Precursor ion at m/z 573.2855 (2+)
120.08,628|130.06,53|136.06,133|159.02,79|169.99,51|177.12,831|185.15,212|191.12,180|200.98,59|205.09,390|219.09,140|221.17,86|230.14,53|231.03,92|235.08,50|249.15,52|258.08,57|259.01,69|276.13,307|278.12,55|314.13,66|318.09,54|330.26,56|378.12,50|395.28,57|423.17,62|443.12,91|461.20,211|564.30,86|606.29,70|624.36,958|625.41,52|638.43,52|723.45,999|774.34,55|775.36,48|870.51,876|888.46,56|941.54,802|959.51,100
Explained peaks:
m/z 185.15: y1
m/z 314.13: y2
m/z 461.20: y3
m/z 624.36: y4
m/z 723.45: y5
m/z 870.51: y6
m/z 941.54: y7
m/z 205.09: b2
m/z 276.13: b3
m/z 423.17: b4
m/z 606.29: y4-H2O
m/z 258.08: b3-H2O
m/z 177.12: a2
m/z 395.28: a4
m/z 564.30: p-H2O^2
m/z 120.08: Imm-F
m/z 136.06: Imm-Y
m/z 625.41: y4 isotope
Peptide: GFAFVYFER(+10)
P(correct): 0.99
Mods: a heavy SILAC label on R9
Molecular formula: C51[13C]6H74N8[15N]4O13
Calculated monoisotopic mass: 1144.5581 Da
Matched intensity: 81%
Cleavages seen: 7 of 8
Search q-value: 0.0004
Protein: Transformer-2 protein homolog alpha (TRA2A, Q13595)
Protein positions: 161-169
Neutral mass: 1144.556 Da

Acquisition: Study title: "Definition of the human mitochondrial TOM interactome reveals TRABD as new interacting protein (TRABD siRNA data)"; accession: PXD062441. Taxon: Homo sapiens. Conditions of this sample: strain: HEK293 Flp-In T-REx; material: whole cell lysate; medium: SILAC DMEM high glucose with 10% dialyzed FBS; time: 72 h after siRNA transfection; silac mix: TRABD siRNA versus non-targeting siRNA. The protein sample was treated with trypsin for digestion. Spectra were recorded on Orbitrap Ascend using HCD fragmentation. Fragments were measured at unit resolution, so match them within 0.5 m/z.